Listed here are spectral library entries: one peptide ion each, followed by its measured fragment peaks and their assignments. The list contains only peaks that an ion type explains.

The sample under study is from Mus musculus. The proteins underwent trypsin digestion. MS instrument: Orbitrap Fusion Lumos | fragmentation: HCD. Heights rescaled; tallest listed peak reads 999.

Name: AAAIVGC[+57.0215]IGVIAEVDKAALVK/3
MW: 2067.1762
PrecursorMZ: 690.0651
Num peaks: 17
129.102 101 y1-H2O+
143.082 488 b2+
147.113 118 y1+
214.119 999 b3+
246.183 99 y2+
256.167 90 int. AAI
299.209 337 a4+
317.130 253 int. VGC[+57.0215]
327.205 299 b4+
388.167 133 int. GC[+57.0215]IG
629.430 102 y6+
972.576 146 y9+
973.578 157 y9+ iso1
1043.612 393 y10+
1044.615 470 y10+ iso1
1156.695 356 y11+
1312.790 213 y13+
Match confidence: confident